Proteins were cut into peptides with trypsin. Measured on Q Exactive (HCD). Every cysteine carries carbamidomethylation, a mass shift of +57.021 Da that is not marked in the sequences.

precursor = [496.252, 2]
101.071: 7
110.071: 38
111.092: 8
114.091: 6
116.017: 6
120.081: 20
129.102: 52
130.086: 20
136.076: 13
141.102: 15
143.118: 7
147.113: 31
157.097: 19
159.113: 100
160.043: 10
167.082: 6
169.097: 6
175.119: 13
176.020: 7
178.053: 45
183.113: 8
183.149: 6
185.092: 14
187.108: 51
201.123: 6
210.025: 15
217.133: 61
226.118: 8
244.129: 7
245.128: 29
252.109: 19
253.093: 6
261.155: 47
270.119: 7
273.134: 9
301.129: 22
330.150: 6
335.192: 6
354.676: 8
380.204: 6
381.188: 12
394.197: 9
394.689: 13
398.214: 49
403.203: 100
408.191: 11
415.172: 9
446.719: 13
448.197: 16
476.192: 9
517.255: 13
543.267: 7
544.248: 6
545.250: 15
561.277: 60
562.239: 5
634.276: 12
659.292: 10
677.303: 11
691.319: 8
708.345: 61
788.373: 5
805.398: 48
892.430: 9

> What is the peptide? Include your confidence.
  VSPFYHNK	firm

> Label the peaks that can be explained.
147.11 y1 +K, 261.16 y2 +N, 398.21 y3 +H, 561.28 y4 +Y, 708.35 y5 +F, 354.68 y5^2+, 805.40 y6 +P, 403.20 y6^2+, 892.43 y7 +S, 446.72 y7^2+, 187.11 b2 +VS, 129.10 y1-H2O, 130.09 y1-NH3, 244.13 y2-NH3, 380.20 y3-H2O, 381.19 y3-NH3, 543.27 y4-H2O, 544.25 y4-NH3, 691.32 y5-NH3, 788.37 y6-NH3, 394.69 y6-NH3^2+, 169.10 b2-H2O, 159.11 a2, 157.10 internal-SP-CO, 167.08 internal-SP-H2O, 185.09 internal-SP, 217.13 internal-PF-CO, 245.13 internal-PF, 252.11 internal-HN, 273.13 internal-YH-CO, 301.13 internal-YH, 408.19 internal-PFY, 415.17 internal-YHN, 448.20 internal-FYH, 545.25 internal-PFYH, 562.24 internal-FYHN, 659.29 internal-PFYHN, 110.07 immonium H, 120.08 immonium F, 136.08 immonium Y

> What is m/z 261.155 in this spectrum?
m/z 261.155 is y2: the last 2 residues (NK), charge 1+.

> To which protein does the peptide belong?
VWFD domain-containing protein (A0A1I8H5S9), residues 1950 to 1957; the same sequence is also encoded elsewhere (other genes: 3).

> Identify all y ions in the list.
y1, y2, y3, y4, y5, y6 and y7.